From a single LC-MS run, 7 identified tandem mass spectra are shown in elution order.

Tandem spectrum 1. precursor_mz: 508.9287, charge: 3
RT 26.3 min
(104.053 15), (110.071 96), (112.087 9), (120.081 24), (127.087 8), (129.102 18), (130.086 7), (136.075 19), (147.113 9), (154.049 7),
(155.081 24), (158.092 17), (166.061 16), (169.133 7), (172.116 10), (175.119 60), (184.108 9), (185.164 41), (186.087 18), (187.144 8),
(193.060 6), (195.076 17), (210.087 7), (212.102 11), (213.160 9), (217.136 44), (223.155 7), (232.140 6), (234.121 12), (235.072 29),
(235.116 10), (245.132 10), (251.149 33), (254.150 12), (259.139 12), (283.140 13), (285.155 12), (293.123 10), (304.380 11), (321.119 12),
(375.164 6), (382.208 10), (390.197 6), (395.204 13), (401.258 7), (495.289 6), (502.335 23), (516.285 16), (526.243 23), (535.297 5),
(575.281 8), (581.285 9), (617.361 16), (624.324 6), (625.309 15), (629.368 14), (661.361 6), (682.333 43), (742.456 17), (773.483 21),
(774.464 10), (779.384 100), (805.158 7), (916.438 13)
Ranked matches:
- NPGQVIHPGVMYGR [confident]
Cleavages seen: 9 of 13
Stretches of unproven order: N1-P2, G3-I6
Peak annotations: imm M (104.053) | imm H (110.071) | imm R-NH3 (112.087) | internal-PG-CO (127.087) | imm Y (136.075) | internal-PG (155.081) | y1-NH3 (158.092) | y1 (175.119) | a2 (184.108) | internal-VI-CO (185.164) | internal-GQ (186.087) | b2-NH3 (195.076) | b2 (212.102) | internal-VI (213.160) | internal-IH-CO (223.155) | y2 (232.140) | internal-HP (235.116) | internal-IH (251.149) | internal-PGV (254.150) | internal-PGQ (283.140) | internal-GQV (285.155) | internal-PGQV (382.208) | y7 2+ (390.197) | y3 (395.204) | internal-PGQVI (495.289) | y4 (526.243) | y5 (625.309) | y6 (682.333) | y7 (779.384) | y8 (916.438)

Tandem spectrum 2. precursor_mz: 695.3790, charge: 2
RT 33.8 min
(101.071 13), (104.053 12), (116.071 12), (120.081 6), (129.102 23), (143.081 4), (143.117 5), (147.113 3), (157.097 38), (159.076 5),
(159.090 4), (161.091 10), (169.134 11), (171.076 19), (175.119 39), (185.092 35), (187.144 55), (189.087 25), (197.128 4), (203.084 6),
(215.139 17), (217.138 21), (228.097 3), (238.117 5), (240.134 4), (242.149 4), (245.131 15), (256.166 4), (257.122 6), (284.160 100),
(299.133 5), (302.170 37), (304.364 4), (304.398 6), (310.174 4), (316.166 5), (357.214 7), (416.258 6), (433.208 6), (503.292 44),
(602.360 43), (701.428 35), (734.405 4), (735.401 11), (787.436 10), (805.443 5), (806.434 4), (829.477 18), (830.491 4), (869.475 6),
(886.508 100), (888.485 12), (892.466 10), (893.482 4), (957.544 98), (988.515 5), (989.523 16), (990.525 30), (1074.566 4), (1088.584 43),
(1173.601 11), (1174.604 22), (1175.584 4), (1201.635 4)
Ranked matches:
- STLMAGQVVSLQR [confident]
Cleavages seen: 9 of 12
Stretches of unproven order: S1-T2, G6-Q7, L11-Q12
Peak annotations: imm Q (101.071) | imm M (104.053) | a2 (161.091) | b2-H2O (171.076) | y1 (175.119) | internal-TL-CO (187.144) | b2 (189.087) | internal-TL-H2O (197.128) | internal-MA (203.084) | internal-TL (215.139) | internal-LM-CO (217.138) | internal-LQ (242.149) | internal-LM (245.131) | internal-AGQ (257.122) | b3-H2O (284.160) | b3 (302.170) | internal-LMA (316.166) | y3 (416.258) | b4 (433.208) | y4 (503.292) | y5 (602.360) | y6 (701.428) | y8-NH3 (869.475) | y8 (886.508) | y9 (957.544) | y10 (1088.584)

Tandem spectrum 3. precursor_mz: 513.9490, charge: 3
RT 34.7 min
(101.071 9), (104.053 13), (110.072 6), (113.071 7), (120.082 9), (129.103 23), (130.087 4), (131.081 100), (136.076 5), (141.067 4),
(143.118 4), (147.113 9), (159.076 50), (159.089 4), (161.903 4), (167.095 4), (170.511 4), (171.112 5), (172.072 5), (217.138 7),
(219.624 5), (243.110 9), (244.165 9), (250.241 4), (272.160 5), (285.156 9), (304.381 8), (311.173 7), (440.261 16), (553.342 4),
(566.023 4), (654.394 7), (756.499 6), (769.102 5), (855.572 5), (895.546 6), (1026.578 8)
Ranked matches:
- SAANGIMLQTIGHVK [confident]
Cleavages seen: 7 of 14
Stretches of unproven order: S1-A2, A3-I6, L8-Q9, G12-V14
Peak annotations: imm Q (101.071) | imm M (104.053) | imm H (110.072) | y1-H2O (129.103) | y1-NH3 (130.087) | a2 (131.081) | b2-H2O (141.067) | internal-GI-CO (143.118) | y1 (147.113) | b2 (159.076) | internal-GI (171.112) | internal-NG (172.072) | internal-ANG (243.110) | internal-TIG (272.160) | internal-NGI (285.156) | y4 (440.261) | y5 (553.342) | y6 (654.394) | y8 (895.546) | y9 (1026.578)

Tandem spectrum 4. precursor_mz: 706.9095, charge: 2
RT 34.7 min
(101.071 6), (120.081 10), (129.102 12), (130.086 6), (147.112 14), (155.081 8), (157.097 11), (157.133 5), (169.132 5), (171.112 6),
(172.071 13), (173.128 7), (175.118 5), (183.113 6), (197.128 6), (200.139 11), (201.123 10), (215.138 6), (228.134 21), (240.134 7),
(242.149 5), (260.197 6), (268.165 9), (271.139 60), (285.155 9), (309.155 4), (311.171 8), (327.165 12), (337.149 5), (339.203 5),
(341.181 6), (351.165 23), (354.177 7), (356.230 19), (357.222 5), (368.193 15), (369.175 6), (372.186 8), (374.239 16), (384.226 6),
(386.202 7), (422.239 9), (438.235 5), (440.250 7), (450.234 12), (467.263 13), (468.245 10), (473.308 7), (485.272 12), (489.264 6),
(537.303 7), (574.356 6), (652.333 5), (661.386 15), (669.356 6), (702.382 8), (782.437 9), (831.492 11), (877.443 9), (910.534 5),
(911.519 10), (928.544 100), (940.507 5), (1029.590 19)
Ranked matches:
- VGNLTPGISTVNLK [confident]
Cleavages seen: 11 of 13
Stretches of unproven order: V1-G2, G7-I8
Peak annotations: a2 (129.102) | y1-NH3 (130.086) | y1 (147.112) | internal-PG (155.081) | b2 (157.097) | internal-GI (171.112) | internal-GN (172.071) | internal-IS-CO (173.128) | internal-IS-H2O (183.113) | internal-LT-H2O (197.128) | internal-NL-CO (200.139) | internal-IS (201.123) | internal-LT (215.138) | internal-NL (228.134) | y2 (260.197) | internal-PGI (268.165) | b3 (271.139) | internal-GNL (285.155) | y3-H2O (356.230) | y3 (374.239) | b4 (384.226) | internal-GNLT (386.202) | b5-H2O (467.263) | b5-NH3 (468.245) | y4 (473.308) | b5 (485.272) | y5 (574.356) | y6 (661.386) | y8 (831.492) | y9-H2O (910.534) | y9-NH3 (911.519) | y9 (928.544) | b10 (940.507) | y10 (1029.590)

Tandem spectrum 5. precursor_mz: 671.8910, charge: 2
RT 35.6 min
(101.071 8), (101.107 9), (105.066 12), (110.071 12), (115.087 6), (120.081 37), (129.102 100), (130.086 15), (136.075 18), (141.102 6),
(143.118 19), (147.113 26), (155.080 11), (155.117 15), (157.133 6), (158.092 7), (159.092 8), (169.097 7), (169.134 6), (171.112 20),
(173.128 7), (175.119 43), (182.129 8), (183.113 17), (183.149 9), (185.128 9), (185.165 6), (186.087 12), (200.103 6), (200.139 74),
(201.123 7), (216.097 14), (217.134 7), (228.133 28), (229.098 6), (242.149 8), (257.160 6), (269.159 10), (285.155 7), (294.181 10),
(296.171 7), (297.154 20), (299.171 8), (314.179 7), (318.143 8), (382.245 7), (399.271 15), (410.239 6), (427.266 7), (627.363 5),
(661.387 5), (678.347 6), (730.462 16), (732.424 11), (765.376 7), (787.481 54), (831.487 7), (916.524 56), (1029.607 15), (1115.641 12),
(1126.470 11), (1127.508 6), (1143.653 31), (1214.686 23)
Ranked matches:
- KANIEGPVFLVR [probable]
Cleavages seen: 7 of 11
Stretches of unproven order: P7-V11
Peak annotations: a1 (101.107) | imm F (120.081) | internal-GP (155.080) | y1-NH3 (158.092) | y1 (175.119) | b2-H2O (182.129) | b2-NH3 (183.113) | internal-AN (186.087) | b2 (200.139) | internal-NI (228.133) | y2-NH3 (257.160) | b3-H2O (296.171) | b3-NH3 (297.154) | internal-ANI (299.171) | b3 (314.179) | a4 (399.271) | b4-NH3 (410.239) | b4 (427.266) | y6 (730.462) | y7 (787.481) | y8 (916.524) | y9 (1029.607) | y10 (1143.653) | y11 (1214.686)

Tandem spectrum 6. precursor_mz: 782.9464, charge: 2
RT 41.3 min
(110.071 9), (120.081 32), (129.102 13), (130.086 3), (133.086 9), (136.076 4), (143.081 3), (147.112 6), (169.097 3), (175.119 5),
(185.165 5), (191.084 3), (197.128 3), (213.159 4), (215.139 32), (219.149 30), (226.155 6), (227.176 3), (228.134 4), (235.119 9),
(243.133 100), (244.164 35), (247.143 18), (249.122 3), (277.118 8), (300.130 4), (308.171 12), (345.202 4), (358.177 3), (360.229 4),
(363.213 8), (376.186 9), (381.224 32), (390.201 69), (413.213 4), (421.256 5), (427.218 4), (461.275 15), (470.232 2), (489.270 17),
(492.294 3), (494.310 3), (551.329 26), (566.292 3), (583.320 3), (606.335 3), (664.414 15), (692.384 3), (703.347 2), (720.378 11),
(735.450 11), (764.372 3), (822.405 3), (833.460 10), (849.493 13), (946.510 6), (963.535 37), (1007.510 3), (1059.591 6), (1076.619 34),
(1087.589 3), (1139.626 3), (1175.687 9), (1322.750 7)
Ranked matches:
- LEFVINNAIGIHPK [confident]
Cleavages seen: 12 of 13
Stretches of unproven order: L1-E2
Peak annotations: imm H (110.071) | imm F (120.081) | y1-H2O (129.102) | y1-NH3 (130.086) | y1 (147.112) | internal-VI-CO (185.165) | internal-VI (213.159) | a2 (215.139) | internal-FV-CO (219.149) | y2-H2O (226.155) | internal-IN (228.134) | internal-HP (235.119) | b2 (243.133) | y2 (244.164) | internal-FV (247.143) | internal-EF-CO (249.122) | internal-EF (277.118) | internal-NNA (300.130) | internal-GIH (308.171) | internal-EFV-H2O (358.177) | internal-FVI (360.229) | y3-H2O (363.213) | internal-EFV (376.186) | y3 (381.224) | b3 (390.201) | internal-INNA (413.213) | internal-IGIH (421.256) | a4 (461.275) | b4 (489.270) | y4 (494.310) | y5 (551.329) | y6 (664.414) | y7 (735.450) | y8 (849.493) | y9-NH3 (946.510) | y9 (963.535) | y10-NH3 (1059.591) | y10 (1076.619) | y11 (1175.687) | y12 (1322.750)

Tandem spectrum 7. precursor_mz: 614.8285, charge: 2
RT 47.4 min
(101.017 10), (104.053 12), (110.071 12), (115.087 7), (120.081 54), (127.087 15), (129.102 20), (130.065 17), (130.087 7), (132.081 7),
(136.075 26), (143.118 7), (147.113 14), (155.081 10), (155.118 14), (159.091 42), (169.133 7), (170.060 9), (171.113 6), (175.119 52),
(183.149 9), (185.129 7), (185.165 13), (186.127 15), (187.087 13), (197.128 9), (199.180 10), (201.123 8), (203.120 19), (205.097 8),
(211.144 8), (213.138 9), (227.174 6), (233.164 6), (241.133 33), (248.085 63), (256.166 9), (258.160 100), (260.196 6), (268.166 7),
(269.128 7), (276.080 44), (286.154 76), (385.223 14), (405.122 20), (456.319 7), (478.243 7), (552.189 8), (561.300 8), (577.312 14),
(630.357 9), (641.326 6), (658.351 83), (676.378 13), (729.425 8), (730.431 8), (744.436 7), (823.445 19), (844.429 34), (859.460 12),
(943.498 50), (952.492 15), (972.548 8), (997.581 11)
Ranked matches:
- WVVWPSLADR [confident]
Cleavages seen: 5 of 9
Stretches of unproven order: W1-V2, S6-D9
Peak annotations: imm W (159.091) | y1 (175.119) | a2 (258.160) | b2 (286.154) | b3 (385.223) | y5 (561.300) | y6-NH3 (641.326) | y6 (658.351) | y7 (844.429) | y8 (943.498)

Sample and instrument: This sample is of Prorocentrum donghaiense origin. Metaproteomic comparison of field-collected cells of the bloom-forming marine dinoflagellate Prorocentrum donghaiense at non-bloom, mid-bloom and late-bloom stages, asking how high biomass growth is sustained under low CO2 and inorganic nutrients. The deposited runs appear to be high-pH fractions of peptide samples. Experimental condition: material: cells (field phytoplankton); setting: coastal sea, dinoflagellate bloom area; extract: tryptic peptides, high-pH reversed-phase fraction. Enzyme used for proteolysis: trypsin. The spectra come from Q Exactive HF, and fragmentation was by HCD.